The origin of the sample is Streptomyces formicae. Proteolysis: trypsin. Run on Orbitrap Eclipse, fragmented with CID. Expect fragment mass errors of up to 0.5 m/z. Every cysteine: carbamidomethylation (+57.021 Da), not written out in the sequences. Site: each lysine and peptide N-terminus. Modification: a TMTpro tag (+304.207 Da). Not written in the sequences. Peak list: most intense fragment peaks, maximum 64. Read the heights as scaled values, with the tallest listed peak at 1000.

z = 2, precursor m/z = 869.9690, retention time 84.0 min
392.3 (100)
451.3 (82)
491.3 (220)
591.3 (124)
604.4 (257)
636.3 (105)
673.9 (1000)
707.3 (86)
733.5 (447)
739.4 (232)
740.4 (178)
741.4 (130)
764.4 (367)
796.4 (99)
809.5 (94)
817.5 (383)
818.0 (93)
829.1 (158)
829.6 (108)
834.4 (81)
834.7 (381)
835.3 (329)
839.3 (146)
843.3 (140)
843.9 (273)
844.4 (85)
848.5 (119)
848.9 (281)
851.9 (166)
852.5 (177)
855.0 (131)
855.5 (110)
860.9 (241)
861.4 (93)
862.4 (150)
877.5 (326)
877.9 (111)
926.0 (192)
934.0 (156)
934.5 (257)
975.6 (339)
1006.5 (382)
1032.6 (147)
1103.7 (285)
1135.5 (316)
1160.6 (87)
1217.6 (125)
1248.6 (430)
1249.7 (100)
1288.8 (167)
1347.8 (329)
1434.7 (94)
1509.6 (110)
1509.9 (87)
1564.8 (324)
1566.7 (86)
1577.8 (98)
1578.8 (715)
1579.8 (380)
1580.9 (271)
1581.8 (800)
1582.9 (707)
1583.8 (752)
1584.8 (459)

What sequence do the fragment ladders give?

The precursor, m/z 869.9690 with charge state 2+, has neutral mass 1737.923 Da.

Start at 19.018 (water plus a proton) and follow the y series from the C-terminus:
y? 451.3: +432.3 = a gap consistent with K(+304.21)
y? 636.3: +185.0 = perhaps A + N, or G + Q (order unknown)
y? 707.3: +71.0 = A
y? 764.4: +57.1 = G
y? 877.5: +113.1 = L/I
y? 1006.5: +129.0 = E
y? 1135.5: +129.0 = E
y? 1248.6: +113.1 = L/I
y? 1347.8: +99.2 = V
From: last y ion; to: whole peptide (MH+); difference: 391.1 = S with the terminal +304.21

Reading the b ions from the N-terminus, with a proton (1.007) as the start:
b1 392.3: +391.3 = S with the terminal +304.21
b2 491.3: +99.0 = V
b3 604.4: +113.1 = L/I
b4 733.5: +129.1 = E
b5 862.4: +128.9 = E
b6 975.6: +113.2 = L/I
b7 1032.6: +57.0 = G
b8 1103.7: +71.1 = A
b9 1160.6: +56.9 = G
b10 1288.8: +128.2 = Q
b12 1564.8: +276.0 = perhaps E + F, or E + M(+15.99), or L/I + Y (order unknown)
From the final b ion to the whole peptide (MH+ minus water): 156.1 = R

These singly charged ions give only part of the sequence: SVLEELGAGQ(276.0 Da)R. Mass does not tell L from I, so L stands for either.

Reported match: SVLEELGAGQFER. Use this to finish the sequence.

The gap of 276.0 is FE, calculated 276.111.
Total: 1737.922 Da calculated, 1737.923 Da from the precursor.

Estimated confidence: high
Peak annotations: b1 (392.3); y3 (451.3); b2 (491.3); b3 (604.4); y5 (636.3); y6 (707.3); b4 (733.5); y7 (764.4); parent-H2O(2+) (860.9); b5 (862.4); y8 (877.5); b6 (975.6); y9 (1006.5); b7 (1032.6); b8 (1103.7); y10 (1135.5); b9 (1160.6); y11 (1248.6); y11 iso1 (1249.7); b10 (1288.8); y12 (1347.8); b12 (1564.8)